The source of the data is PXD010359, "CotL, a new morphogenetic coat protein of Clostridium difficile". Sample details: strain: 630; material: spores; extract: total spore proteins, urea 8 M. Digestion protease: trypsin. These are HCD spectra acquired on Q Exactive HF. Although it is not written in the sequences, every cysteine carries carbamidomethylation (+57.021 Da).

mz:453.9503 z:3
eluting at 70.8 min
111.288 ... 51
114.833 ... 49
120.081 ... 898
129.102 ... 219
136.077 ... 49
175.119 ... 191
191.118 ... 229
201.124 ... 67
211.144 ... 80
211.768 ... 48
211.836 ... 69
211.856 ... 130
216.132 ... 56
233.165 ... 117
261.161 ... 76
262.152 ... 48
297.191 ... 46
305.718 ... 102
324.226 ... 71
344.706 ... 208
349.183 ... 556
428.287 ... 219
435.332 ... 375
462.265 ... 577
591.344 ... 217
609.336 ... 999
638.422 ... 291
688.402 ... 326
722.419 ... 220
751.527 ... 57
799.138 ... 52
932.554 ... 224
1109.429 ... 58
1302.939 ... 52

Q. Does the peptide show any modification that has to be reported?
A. No modifications to list.

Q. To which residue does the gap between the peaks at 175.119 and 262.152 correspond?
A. The gap equals 87.033 and corresponds to serine (S), which has a residue mass of 87.032.

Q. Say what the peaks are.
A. 175.119 -> y(1); 262.152 -> y(2); 349.183 -> y(3); 462.265 -> y(4); 609.336 -> y(5); 722.419 -> y(6); 932.554 -> y(8); 201.124 -> b(2); 428.287 -> b(4); 638.422 -> b(6); 211.144 -> PI internal; 233.165 -> IF-CO internal; 261.161 -> IF internal; 324.226 -> PII internal; 120.081 -> immonium F

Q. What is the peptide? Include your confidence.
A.
- ISKVPIIFISSR [99%]

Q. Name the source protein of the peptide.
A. Stage 0 sporulation protein A homolog (CD630_15310, Q18C50), residues 70 to 81.

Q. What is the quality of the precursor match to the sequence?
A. The error is +0.4 ppm, given a calculated m/z of 453.9501.

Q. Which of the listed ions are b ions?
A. b2, b4 and b6.

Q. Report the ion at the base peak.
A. Assignment for m/z 609.336: y(5), i.e. the last 5 residues (FISSR), charge 1+.